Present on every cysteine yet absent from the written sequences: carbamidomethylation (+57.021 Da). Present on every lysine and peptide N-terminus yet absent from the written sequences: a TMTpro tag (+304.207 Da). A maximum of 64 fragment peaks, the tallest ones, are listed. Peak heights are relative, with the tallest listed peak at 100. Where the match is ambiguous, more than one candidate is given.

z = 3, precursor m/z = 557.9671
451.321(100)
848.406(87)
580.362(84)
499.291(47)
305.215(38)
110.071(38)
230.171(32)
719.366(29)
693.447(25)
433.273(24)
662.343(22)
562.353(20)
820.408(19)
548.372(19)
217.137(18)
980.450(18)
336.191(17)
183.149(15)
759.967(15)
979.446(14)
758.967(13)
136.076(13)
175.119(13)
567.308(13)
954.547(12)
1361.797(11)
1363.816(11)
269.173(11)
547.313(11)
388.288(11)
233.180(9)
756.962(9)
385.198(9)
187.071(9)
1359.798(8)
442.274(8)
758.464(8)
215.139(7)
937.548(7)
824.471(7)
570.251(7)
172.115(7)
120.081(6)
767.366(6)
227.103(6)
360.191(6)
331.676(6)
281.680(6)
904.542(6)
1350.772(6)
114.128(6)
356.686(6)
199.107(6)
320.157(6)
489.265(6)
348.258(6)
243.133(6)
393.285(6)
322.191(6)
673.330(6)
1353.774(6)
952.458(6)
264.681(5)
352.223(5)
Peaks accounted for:
| m/z | ion |
|---|---|
| 187.071 | int(GE) |
| 215.139 | int(LE-CO) |
| 243.133 | int(LE) |
| 281.680 | y2-H2O++ |
| 305.215 | tag ion |
| 433.273 | b1 |
| 451.321 | y1 |
| 547.313 | b2 |
| 562.353 | y2-H2O |
| 580.362 | y2 |
| 662.343 | b3 |
| 693.447 | y3 |
| 719.366 | b4 |
| 820.408 | a5 |
| 848.406 | b5 |
| 979.446 | b6 |
Best match: QNDGEMLEK, almost certain, 99%
PTMs: only the fixed ones
Formula: C58[13C]14H120N14[15N]4O24S
Precursor mass error: +0.0 ppm
Bonds covered: 8 of 8
Protein: Calmegin (CLGN, O14967)
Position in protein: 542-550
Precursor neutral mass: 1670.879 Da
Order not fixed by the main ion series: none

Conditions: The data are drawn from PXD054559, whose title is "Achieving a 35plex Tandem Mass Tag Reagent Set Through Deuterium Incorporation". organism=Homo sapiens. The sample: material: cells. Cleaved with trypsin. The spectra were recorded with HCD fragmentation.